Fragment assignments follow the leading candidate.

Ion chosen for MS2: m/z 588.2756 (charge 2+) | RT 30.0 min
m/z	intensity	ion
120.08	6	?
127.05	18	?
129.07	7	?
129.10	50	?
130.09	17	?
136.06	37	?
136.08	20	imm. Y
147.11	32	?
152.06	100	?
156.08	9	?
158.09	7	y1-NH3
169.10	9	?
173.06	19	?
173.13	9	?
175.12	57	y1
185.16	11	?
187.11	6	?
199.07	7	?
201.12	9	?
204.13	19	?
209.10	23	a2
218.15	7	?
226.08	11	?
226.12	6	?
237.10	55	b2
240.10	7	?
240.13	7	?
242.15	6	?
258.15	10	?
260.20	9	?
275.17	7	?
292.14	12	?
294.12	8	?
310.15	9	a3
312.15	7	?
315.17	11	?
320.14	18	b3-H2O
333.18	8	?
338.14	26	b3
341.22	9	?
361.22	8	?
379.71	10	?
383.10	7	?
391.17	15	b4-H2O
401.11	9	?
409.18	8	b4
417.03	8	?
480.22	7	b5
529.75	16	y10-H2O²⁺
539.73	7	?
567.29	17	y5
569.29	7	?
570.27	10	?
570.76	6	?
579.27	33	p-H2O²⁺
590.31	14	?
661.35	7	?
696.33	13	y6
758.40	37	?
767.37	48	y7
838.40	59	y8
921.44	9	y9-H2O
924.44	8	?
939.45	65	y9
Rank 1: [Acetyl]-GHTAAEASYAR, high
Molecular formula: C49H74N16O18 | Precursor mass error: -0.0 ppm | Bond coverage: 6 of 10 | From protein: Unconventional myosin-Ig (MYO1G, B0I1T2) | Protein positions: 342-352 | Order not shown by the fragments: G1-H2, A7-A10

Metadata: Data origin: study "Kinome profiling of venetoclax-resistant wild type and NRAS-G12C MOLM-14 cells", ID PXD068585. The sample originates from Homo sapiens. The sample: strain: MOLM-14; material: cells; genotype: NRAS G12C; extract: multiplexed kinase inhibitor bead enrichment. Proteolytic enzyme: trypsin. Instrument = Q Exactive HF; fragmentation = HCD.